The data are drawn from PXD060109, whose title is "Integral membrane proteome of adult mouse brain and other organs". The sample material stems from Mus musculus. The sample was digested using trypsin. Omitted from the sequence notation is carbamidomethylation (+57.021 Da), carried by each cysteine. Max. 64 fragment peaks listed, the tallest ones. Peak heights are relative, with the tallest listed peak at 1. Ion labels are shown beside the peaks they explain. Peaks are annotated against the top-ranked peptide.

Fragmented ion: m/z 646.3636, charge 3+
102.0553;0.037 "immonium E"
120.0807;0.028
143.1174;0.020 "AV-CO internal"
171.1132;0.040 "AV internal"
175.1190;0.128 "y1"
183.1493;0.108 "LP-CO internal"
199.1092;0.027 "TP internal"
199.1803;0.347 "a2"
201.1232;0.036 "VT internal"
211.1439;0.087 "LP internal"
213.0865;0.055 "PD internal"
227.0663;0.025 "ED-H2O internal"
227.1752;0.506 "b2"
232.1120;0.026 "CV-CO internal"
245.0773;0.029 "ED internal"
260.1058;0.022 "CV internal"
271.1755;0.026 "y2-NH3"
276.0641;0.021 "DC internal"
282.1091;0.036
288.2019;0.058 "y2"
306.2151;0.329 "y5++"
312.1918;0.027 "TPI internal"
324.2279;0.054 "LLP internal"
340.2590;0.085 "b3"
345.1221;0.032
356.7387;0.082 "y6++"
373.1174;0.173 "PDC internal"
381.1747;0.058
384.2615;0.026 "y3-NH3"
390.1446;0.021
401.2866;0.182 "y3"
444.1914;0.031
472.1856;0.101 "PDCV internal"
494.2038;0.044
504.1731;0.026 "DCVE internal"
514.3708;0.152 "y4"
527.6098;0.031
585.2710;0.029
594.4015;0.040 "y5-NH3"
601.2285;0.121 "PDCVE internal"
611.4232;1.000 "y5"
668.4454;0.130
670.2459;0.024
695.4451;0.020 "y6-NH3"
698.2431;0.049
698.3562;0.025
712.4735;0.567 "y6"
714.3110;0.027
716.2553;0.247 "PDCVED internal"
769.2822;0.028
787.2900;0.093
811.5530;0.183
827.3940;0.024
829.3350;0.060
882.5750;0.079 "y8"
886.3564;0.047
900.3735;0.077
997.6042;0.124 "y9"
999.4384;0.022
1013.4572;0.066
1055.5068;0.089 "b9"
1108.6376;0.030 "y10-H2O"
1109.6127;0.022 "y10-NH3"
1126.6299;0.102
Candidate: LLLPDCVEDAVTPIILR, probability 99%
Mods: only the fixed ones
Formula: C87H149N21O26S
Calculated mass: 1936.0703 Da
Bond coverage: 10 of 16
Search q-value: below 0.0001
Taxon: Mus musculus
Order not fixed by the main ion series: P4-E8, A10-V11